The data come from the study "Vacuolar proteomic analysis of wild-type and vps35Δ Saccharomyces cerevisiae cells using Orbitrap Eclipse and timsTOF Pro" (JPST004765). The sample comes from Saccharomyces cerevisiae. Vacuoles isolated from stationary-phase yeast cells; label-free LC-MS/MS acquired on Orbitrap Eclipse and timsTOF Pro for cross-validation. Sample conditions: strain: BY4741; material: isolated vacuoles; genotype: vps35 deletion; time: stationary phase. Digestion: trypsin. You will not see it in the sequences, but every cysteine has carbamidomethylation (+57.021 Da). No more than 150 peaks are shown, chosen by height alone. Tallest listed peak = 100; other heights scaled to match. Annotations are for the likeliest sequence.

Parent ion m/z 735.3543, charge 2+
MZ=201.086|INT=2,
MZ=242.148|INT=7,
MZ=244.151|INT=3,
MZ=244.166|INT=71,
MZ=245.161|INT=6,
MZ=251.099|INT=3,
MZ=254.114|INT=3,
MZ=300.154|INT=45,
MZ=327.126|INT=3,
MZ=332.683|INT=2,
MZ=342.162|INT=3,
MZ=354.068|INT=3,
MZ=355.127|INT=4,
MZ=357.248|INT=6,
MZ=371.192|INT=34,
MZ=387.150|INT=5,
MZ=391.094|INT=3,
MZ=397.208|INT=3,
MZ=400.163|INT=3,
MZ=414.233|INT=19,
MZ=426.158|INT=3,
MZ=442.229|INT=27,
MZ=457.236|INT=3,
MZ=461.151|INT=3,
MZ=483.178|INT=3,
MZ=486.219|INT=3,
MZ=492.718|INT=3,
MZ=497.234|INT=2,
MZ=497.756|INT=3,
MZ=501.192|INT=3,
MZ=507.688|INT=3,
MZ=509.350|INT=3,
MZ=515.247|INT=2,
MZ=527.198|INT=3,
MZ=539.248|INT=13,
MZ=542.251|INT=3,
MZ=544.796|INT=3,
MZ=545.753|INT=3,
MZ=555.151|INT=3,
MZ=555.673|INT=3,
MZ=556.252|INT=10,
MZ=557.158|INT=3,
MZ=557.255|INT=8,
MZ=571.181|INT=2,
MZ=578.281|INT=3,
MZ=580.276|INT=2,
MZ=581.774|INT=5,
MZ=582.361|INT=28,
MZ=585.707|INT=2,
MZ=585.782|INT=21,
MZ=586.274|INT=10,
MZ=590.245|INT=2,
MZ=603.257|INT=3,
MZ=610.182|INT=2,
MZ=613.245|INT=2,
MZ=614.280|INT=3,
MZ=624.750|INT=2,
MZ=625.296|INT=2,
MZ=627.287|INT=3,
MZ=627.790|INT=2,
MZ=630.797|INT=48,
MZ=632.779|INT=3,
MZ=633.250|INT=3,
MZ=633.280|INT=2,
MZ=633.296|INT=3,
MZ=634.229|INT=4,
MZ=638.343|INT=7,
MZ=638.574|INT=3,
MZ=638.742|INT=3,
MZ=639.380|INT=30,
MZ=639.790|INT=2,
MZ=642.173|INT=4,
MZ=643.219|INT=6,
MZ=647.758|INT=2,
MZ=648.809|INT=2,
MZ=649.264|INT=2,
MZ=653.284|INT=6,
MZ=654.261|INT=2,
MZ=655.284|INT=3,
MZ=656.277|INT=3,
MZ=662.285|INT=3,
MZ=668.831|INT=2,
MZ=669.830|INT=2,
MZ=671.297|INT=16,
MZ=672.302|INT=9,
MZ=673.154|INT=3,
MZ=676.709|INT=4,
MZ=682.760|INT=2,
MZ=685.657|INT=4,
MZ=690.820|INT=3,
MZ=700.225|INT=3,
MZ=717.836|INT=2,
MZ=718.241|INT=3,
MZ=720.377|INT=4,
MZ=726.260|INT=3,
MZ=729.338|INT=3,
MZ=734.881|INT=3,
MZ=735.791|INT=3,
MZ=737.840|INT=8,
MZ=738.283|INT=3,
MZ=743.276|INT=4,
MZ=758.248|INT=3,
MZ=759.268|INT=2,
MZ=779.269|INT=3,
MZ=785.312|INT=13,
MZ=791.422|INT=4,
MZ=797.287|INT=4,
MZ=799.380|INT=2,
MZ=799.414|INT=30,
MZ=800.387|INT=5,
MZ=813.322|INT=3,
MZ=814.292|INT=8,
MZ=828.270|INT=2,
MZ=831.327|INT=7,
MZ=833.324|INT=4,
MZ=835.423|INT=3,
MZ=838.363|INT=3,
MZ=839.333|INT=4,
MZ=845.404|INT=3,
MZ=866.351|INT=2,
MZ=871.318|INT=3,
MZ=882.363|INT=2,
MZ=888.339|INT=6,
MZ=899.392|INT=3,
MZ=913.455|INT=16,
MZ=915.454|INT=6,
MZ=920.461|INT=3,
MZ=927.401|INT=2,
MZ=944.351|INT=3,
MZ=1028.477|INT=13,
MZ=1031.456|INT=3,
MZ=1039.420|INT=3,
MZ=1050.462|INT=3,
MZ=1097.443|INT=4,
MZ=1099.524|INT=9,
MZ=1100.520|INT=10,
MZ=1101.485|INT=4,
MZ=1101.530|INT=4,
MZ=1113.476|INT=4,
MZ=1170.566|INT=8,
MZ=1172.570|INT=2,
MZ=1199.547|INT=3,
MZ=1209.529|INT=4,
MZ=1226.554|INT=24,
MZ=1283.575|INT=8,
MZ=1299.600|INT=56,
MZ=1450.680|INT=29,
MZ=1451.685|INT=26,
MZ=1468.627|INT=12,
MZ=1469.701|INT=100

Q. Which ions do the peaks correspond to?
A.
mz,ion
244.166,y2 +PK
357.248,y3 +I
582.361,y5 +PQ
639.380,y6 +G
799.414,y7 +C
913.455,y8 +N
457.236,y8++
1028.477,y9 +D
1099.524,y10 +A
1170.566,y11 +A
585.782,y11++
1299.600,y12 +E
300.154,b3 +GIE
371.192,b4 +A
442.229,b5 +A
671.297,b7 +DN
831.327,b8 +C
888.339,b9 +G
1113.476,b11 +PQ
1226.554,b12 +I
539.248,b6-H2O
653.284,b7-H2O
654.261,b7-NH3
813.322,b8-H2O
814.292,b8-NH3
871.318,b9-NH3
1209.529,b12-NH3
414.233,a5
1469.701,parent
201.086,internal-EA
242.148,internal-QI
387.150,internal-EAAD
461.151,internal-ADNC
586.274,y11++ iso1
672.302,b7 iso1
1100.520,y10 iso1
1101.530,y10 iso2

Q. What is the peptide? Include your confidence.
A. GIEAADNCGPQIPK
How sure: 99%
Lower-ranked matches: nothing close